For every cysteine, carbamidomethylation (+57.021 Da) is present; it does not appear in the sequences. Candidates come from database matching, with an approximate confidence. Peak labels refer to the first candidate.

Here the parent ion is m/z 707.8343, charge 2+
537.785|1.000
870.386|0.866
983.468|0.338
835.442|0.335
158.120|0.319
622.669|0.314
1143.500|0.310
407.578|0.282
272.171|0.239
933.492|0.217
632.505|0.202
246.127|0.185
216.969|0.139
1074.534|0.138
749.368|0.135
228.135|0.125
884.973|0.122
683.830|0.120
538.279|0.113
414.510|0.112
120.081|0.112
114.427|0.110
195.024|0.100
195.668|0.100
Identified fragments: {"y2 +PR": 272.171, "y6": 870.386, "y7 +I": 983.468, "b9": 1143.500, "imm(F)": 120.081}
Best match: TGICICFYQPR
Est. probability: 0.90
PTMs: only the fixed ones
Precursor error: +0.5 ppm
Cleavages seen: 3 of 10
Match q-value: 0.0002
Taxon: Homo sapiens
Neutral mass: 1413.654 Da

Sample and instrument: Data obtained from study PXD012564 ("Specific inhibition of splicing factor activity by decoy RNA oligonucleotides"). Sample: Homo sapiens. Recorded for this sample: strain: HEK293; material: nuclear extract; extract: biotinylated RNA oligonucleotide pull-down. Enzyme used for proteolysis: trypsin. The mass spectrometer used for acquisition was Q Exactive. The software merged each recognised isotope cluster into one peak at charge 1.